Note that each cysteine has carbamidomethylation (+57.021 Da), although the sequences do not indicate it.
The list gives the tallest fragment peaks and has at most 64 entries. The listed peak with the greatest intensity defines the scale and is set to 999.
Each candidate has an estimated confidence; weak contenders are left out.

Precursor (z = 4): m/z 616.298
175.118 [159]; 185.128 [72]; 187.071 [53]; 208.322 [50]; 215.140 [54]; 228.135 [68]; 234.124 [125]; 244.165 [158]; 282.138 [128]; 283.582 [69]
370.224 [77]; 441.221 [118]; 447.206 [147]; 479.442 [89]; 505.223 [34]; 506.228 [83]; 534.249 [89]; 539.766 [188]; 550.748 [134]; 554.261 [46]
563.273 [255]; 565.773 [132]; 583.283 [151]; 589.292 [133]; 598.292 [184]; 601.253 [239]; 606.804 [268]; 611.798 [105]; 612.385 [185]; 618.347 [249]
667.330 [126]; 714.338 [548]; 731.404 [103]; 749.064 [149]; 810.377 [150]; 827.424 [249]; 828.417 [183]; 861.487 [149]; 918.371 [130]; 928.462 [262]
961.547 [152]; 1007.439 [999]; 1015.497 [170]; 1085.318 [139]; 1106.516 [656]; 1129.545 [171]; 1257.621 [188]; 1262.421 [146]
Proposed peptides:
1. HRGPDWSGNVVQNSTILCHER | confident, 99%
Mods: only the fixed ones | Formula: C103H160N36O33S | Monoisotopic mass: 2461.1669 Da | Cleavages seen: 13 of 20 | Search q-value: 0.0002 | Protein: asparagine synthase (glutamine-hydrolyzing) (ASN1, A0A1D8PIB2) | Protein's organism: Candida albicans | Precursor neutral mass: 2461.163 Da | Order not shown by the fragments: H1-D5, W6-G8, H19-E20
Ions assigned:
- y1, 175.118
- y3, 441.221
- y4, 601.253
- y5, 714.338
- y6, 827.424
- y7, 928.462
- y8, 1015.497
- y9, 1129.545
- y10, 1257.621
- b5, 563.273
- b5 2+, 282.138
- b8 2+, 447.206
- b9, 1007.439
- b10, 1106.516
- b12 2+, 667.330
- precursor-H2O 4+, 611.798
- internal TI, 215.140
- internal VQ, 228.135

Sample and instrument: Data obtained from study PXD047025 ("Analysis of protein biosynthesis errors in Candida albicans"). The sample derives from Candida albicans. Sample conditions: strain: T0; genotype: wild type; material: cells; medium: YPD; time: exponential phase (OD 1.0-1.5). The digestion used trypsin. Acquisition was done on Q Exactive.